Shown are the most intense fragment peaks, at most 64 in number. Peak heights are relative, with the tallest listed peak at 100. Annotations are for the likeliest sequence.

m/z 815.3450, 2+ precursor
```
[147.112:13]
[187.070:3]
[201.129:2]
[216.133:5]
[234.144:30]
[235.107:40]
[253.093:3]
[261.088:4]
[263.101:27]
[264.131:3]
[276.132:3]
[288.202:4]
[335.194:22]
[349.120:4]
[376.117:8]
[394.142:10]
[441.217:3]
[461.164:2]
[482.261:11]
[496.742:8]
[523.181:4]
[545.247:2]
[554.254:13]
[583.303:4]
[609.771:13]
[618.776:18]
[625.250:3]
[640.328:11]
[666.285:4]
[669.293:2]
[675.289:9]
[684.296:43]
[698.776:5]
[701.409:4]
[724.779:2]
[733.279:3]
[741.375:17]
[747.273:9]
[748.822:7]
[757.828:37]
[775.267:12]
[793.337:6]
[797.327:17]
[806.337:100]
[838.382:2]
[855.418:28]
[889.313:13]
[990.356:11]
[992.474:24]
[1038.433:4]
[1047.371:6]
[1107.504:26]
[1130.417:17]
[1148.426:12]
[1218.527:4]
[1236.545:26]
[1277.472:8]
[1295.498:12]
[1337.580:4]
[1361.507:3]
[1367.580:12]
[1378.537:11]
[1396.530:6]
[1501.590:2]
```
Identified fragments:
* 147.112 = y1
* 234.144 = y2
* 335.194 = y3
* 482.261 = y4
* 583.303 = y5
* 640.328 = y6
* 741.375 = y7
* 855.418 = y8
* 992.474 = y9
* 496.742 = y9(2+)
* 1107.504 = y10
* 554.254 = y10(2+)
* 1236.545 = y11
* 618.776 = y11(2+)
* 1367.580 = y12
* 684.296 = y12(2+)
* 757.828 = y13(2+)
* 263.101 = b2
* 394.142 = b3
* 523.181 = b4
* 775.267 = b6
* 889.313 = b7
* 990.356 = b8
* 1047.371 = b9
* 1148.426 = b10
* 1295.498 = b11
* 1396.530 = b12
* 698.776 = b12(2+)
* 216.133 = y2-18
* 838.382 = y8-17
* 545.247 = y10-18(2+)
* 1218.527 = y11-18
* 609.771 = y11-18(2+)
* 675.289 = y12-18(2+)
* 748.822 = y13-18(2+)
* 1130.417 = b10-18
* 1277.472 = b11-18
* 1378.537 = b12-18
* 733.279 = b13-18(2+)
* 235.107 = a2
* 747.273 = a6
* 806.337 = prec-18(2+)
* 253.093 = internal DH
* 261.088 = internal ME
* 376.117 = internal MED
Rank 1: DFMEDHNTGTFTSK
Assignment confidence: 0.99
Molecular formula: C69H100N18O26S
Theoretical neutral mass: 1628.6777 Da
Cleavages seen: 13 of 13
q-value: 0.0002
Observed mass: 1628.675 Da
Order not shown by the fragments: none

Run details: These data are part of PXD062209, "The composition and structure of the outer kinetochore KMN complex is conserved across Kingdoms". Species sampled: Arabidopsis thaliana. Conditions of this sample: material: cell suspension culture; extract: GSrhino affinity purification, on-bead digest. Enzymatic digestion was performed using trypsin. The measurements were made on Q Exactive.